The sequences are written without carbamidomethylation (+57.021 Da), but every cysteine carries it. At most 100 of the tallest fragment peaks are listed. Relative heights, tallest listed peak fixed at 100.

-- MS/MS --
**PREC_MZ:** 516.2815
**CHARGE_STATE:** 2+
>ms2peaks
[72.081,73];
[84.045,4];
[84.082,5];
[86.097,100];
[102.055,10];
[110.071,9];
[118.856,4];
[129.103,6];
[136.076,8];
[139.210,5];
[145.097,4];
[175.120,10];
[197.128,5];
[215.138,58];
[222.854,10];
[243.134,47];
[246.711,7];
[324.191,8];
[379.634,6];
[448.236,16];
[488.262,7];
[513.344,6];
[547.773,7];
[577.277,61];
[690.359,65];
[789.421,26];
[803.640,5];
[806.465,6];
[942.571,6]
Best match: ELVIEICR - almost certain
Molecular formula: C44H78N12O14S
Theoretical neutral mass: 1030.5481 Da
Error: +0.3 ppm
Observed mass: 1030.548 Da
Residues the ladder does not order: E1-L2, I6-C7
Annotation:
m/z 175.120: y1
m/z 448.236: y3
m/z 577.277: y4
m/z 690.359: y5
m/z 789.421: y6
m/z 243.134: b2
m/z 324.191: b3-H2O
m/z 102.055: a1
m/z 215.138: a2
m/z 72.081: immonium V
m/z 84.045: immonium E-H2O
m/z 86.097: immonium L/I

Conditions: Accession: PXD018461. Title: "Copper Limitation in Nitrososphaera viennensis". The material is from Nitrososphaera viennensis EN76. Recorded for this sample: strain: EN76; material: cells; treatment: copper limitation (TETA chelator); time: 13 days; extract: TRIzol protein extract. The protease here was trypsin. Measurements were performed with Q Exactive Plus as the instrument. Fragment m/z values are singly charged equivalents where a charge could be assigned, and as recorded otherwise.